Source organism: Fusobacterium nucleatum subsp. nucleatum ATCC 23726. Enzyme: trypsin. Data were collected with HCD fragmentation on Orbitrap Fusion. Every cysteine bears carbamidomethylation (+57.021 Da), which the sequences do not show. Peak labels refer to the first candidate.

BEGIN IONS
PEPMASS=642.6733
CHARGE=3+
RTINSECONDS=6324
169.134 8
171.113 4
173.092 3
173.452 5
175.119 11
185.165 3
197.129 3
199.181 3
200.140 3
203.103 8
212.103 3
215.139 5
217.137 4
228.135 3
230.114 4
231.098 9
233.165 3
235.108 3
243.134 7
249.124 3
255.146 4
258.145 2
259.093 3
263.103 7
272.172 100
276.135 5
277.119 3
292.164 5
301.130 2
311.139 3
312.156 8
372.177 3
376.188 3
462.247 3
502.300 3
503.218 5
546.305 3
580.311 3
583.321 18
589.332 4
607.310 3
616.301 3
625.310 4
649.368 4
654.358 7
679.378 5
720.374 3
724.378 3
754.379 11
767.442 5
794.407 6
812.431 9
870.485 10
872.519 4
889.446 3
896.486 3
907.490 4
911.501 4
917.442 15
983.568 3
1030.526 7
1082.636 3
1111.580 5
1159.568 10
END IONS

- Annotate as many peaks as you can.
  175.119 is y1; 272.172 is y2; 583.321 is y5; 292.164 is y5++; 654.358 is y6; 767.442 is y7; 896.486 is y8; 607.310 is b5; 754.379 is b6; 917.442 is b7; 1030.526 is b8; 1159.568 is b9; 255.146 is y2-NH3; 889.446 is a7; 169.134 is internal PV-CO; 197.129 is internal PV; 215.139 is internal LE-CO; 243.134 is internal LE; 311.139 is internal YF; 312.156 is internal PVD

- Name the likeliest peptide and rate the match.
  #1 KLDSYFYLELAPVDPR (prob. 99%)
Looks chimeric with: TEIGAFQVVLPNIHYVK [z=3] - 231.098 is b2; 546.305 is y4; 870.485 is y7; 983.568 is y8; 1082.636 is y9